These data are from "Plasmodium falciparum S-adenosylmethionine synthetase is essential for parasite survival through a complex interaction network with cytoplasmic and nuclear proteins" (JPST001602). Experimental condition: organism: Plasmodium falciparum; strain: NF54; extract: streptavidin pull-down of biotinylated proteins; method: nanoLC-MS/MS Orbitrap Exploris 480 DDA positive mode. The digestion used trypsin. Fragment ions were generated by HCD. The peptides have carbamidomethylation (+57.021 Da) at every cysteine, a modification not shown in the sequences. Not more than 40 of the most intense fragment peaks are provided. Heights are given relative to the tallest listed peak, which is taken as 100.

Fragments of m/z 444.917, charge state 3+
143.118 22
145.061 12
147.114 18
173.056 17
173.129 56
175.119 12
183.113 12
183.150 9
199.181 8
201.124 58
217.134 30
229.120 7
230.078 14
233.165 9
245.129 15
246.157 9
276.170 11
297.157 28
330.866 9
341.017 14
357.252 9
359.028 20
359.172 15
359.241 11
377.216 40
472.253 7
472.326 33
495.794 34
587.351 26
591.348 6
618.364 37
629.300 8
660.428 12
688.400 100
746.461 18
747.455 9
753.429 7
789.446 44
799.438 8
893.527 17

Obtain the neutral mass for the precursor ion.
Result 1331.729 Da; calc: (m/z − 1.00728) × 3.

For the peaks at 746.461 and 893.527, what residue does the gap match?
The spacing comes out at 147.066. That corresponds to phenylalanine (F), residue mass 147.068.

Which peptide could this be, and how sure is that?
GDGIPFKPFNIK (prob. 99%)

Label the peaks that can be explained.
145.061: a2
147.114: y1
173.056: b2
230.078: b3
359.172: internal PFN
495.794: y8²⁺
618.364: y5
746.461: y6
893.527: y7

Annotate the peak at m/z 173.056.
m/z 173.056 is identified as b2, representing the first 2 residues (GD), charge 1+.

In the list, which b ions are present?
b2 and b3.